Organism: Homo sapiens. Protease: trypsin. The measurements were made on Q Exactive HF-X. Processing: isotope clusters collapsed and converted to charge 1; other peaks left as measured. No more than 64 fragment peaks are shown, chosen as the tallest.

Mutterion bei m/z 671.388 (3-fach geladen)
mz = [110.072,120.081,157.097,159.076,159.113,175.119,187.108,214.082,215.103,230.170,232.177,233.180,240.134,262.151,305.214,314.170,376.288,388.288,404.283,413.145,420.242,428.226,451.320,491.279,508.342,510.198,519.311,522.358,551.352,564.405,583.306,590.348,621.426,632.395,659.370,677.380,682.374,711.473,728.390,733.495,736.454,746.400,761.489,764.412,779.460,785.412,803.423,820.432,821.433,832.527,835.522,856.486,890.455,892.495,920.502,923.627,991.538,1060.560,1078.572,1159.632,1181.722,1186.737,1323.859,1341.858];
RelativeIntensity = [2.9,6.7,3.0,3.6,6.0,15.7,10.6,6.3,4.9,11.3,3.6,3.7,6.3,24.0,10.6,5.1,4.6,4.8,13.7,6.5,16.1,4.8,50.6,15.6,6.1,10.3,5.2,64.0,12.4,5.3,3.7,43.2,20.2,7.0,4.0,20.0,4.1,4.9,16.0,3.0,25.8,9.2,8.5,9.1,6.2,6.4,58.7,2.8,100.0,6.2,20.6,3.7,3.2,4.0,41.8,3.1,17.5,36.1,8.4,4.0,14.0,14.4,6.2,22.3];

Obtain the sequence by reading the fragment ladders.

Given a precursor m/z of 671.388 and a charge of 3+, the neutral mass equals 2011.142 Da.

Here is the y series, read from the C-terminus and starting from water plus a proton (19.018):
y1 451.320: +432.302 = K(+304.21)
y2 522.358: +71.038 = A
y3 621.426: +99.068 = V
y4 736.454: +115.028 = D
y5 835.522: +99.068 = V
Last y ion to MH+: 1176.63 = an unresolved gap

b ladder (N-terminus first), start = proton (1.007):
b1 420.242: +419.235 = D with the terminal +304.21
b2 491.279: +71.037 = A
b3 590.348: +99.069 = V
b4 677.380: +87.032 = S
b5 764.412: +87.032 = S
b6 821.433: +57.021 = G
b7 920.502: +99.069 = V
b8 991.538: +71.036 = A
b9 1078.572: +87.034 = S

Between the cleavages of b 1078.572 and y 835.522, by the precursor mass: 99.06 = V

The spectrum matches (tmtpro)-DAVSSGVASVVDVAK(tmtpro), whose calculated mass is 2011.145 Da.

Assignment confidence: 99%
Explained peaks: {"157.097": "int(GV)", "159.076": "int(AS)", "159.113": "int(VS-28)", "187.108": "int(VS)", "215.103": "int(VD)", "305.214": "whole tag", "314.170": "int(VVD)", "420.242": "b1", "451.320": "y1", "491.279": "b2", "522.358": "y2", "590.348": "b3", "621.426": "y3", "659.370": "b4-18", "677.380": "b4", "736.454": "y4", "746.400": "b5-18", "764.412": "b5", "803.423": "b6-18", "821.433": "b6", "835.522": "y5", "920.502": "b7", "991.538": "b8", "1060.560": "b9-18", "1078.572": "b9", "1159.632": "b10-18"}